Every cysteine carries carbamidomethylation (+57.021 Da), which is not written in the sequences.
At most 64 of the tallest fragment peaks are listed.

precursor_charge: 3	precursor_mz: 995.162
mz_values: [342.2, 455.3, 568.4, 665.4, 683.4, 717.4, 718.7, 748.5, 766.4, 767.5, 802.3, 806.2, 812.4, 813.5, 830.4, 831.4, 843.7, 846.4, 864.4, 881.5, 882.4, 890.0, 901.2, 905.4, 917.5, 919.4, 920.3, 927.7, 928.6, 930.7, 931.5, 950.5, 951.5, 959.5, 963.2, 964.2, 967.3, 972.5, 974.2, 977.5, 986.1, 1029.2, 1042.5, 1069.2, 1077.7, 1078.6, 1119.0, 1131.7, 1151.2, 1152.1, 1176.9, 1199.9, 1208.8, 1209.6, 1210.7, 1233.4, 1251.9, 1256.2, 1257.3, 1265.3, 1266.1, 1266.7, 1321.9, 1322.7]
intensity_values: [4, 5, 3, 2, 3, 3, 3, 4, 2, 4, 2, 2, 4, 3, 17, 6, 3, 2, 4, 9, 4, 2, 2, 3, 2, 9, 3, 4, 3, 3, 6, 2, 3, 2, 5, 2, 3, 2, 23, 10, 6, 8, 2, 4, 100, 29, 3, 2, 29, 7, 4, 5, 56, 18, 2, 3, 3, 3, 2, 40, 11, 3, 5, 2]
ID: LDLLLDM[Oxidation]PPVSYDVQLLHSWNNNDR (0.99)
Calculated mass: 2982.4546 Da; Explained intensity: 60%
Ion assignments: b3 (342.2); b4 (455.3); b5 (568.4); b6-H2O (665.4); b6 (683.4); y12(2+) (748.5); b7-H2O (812.4); b7 (830.4); b7 M+1 (831.4); y22(3+) (881.5); y7 (905.4); y23(3+) (919.4); b8 (927.7); b8 M+1 (928.6); y17(2+) (1029.2); y8 (1042.5); y18(2+) (1077.7); y19(2+) (1151.2); y20(2+) (1208.8); y21(2+) (1265.3); y22(2+) (1321.9)

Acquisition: Recorded for this sample: run type: standard; material: synthetic tryptic peptide pool. These are CID spectra acquired on Orbitrap Fusion ETD. Fragment tolerance: 0.5 m/z. Source: synthetic peptides.